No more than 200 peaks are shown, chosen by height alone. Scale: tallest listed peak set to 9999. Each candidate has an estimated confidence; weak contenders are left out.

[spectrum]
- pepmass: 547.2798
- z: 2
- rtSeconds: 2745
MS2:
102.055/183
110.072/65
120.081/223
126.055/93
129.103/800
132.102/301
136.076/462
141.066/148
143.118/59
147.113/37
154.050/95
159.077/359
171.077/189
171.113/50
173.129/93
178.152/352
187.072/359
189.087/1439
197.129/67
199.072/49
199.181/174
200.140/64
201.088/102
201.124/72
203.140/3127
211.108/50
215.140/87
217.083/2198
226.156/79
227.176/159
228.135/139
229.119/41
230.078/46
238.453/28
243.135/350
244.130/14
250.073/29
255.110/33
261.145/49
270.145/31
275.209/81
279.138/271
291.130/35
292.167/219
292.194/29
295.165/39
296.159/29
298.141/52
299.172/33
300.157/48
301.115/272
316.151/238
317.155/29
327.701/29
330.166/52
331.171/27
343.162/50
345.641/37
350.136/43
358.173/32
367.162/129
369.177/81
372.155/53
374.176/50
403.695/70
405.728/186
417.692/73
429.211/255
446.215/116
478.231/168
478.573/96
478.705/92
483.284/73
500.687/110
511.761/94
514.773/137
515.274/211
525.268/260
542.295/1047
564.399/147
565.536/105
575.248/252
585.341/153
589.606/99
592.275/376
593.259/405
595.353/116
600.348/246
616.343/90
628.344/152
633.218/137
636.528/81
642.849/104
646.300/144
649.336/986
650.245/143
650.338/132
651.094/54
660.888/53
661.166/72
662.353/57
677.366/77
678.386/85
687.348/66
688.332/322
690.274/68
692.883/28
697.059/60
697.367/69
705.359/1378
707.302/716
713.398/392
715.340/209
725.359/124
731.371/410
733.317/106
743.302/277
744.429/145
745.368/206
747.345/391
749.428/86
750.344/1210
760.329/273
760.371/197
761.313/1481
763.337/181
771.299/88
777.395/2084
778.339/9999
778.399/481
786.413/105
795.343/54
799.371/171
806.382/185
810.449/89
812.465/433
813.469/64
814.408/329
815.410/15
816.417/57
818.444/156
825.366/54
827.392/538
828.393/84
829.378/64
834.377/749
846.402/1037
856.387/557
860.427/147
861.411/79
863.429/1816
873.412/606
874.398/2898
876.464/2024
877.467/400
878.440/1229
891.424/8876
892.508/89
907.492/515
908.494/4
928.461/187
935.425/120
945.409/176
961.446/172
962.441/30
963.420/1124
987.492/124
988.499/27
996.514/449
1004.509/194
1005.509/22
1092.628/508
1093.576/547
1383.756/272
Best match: GEYKDNALLA
Confidence: 99%
Elemental formula: C48H76N12O17 | Error: -0.1 ppm | Explained intensity: 51% | Cleavages seen: 8 of 9 | Residues whose order the peaks leave open: G1-E2
Ion assignments: [(102.055, "immonium E"), (136.076, "immonium Y"), (159.077, "a2+"), (187.072, "b2+"), (199.181, "int. LL-CO"), (203.140, "y2+"), (227.176, "int. LL"), (230.078, "int. DN"), (244.130, "int. KD"), (292.167, "int. YK"), (299.172, "int. NAL"), (301.115, "int. DNA"), (345.641, "b6-NH3++"), (350.136, "b3+"), (358.173, "int. KDN"), (429.211, "int. KDNA"), (446.215, "b8++"), (478.231, "b4+"), (575.248, "b5-H2O+"), (593.259, "b5+"), (690.274, "b6-NH3+"), (707.302, "b6+"), (744.429, "y7+"), (750.344, "a7+"), (760.329, "b7-H2O+"), (761.313, "b7-NH3+"), (778.339, "b7+"), (863.429, "a8+"), (873.412, "b8-H2O+"), (874.398, "b8-NH3+"), (891.424, "b8+"), (907.492, "y8+"), (908.494, "y8+ isotope"), (1004.509, "b9+")]
Likely also present: SEVQDRVM[Oxidation]L (2+, m/z 546.77): y1+ 132.102, b2+ 217.083, y2+ 279.138, b3+ 316.151, y5+ 649.336, b6+ 715.340, y6+ 777.395, b7+ 814.408, y7+ 876.464, b8+ 961.446, y8+ 1005.509

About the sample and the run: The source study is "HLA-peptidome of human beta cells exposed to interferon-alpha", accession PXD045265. This sample is of Homo sapiens origin. Recorded for this sample: strain: ECN90 beta-cell line; material: pancreatic beta cells; treatment: interferon-alpha; fraction: odd HPLC fractions pool. Take into account that no protease digestion was applied to these peptides. These spectra were measured on Q Exactive HF.